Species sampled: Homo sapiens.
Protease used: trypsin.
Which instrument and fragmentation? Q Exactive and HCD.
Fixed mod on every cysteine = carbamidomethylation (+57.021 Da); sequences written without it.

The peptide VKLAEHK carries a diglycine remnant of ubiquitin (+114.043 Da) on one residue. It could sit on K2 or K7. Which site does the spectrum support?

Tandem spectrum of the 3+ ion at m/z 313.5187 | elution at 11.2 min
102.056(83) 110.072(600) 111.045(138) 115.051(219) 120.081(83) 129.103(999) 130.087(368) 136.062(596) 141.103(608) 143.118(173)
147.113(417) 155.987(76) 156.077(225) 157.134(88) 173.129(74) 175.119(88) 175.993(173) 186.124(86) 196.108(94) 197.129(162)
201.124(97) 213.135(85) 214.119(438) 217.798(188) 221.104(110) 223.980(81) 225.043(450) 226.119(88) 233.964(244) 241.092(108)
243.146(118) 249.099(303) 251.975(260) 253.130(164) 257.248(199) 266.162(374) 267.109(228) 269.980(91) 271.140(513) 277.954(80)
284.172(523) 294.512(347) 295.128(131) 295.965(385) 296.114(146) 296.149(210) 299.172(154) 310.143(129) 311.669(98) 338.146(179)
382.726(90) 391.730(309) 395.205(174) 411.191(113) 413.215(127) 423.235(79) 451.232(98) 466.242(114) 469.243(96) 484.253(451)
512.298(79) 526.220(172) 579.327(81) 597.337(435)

Answer: K2 (VK[+114.0429]LAEHK). There is a fit between y_2 at 284.172, y_4 at 484.253 and y_5 at 597.337 and K2, and none between y_2 at 284.172, y_4 at 484.253 and y_5 at 597.337 and K7.

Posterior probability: 99%
Peak identities: imm E 102.056, imm H 110.072, y_1-H2O 129.103, y_1-NH3 130.087, y_1 147.113, y_2-H2O 266.162, y_2 284.172, y_5++ 299.172, internal-AEH 338.146, y_3-H2O 395.205, y_3 413.215, internal-LAEH 451.232, y_4-H2O 466.242, y_4 484.253, y_5-H2O 579.327, y_5 597.337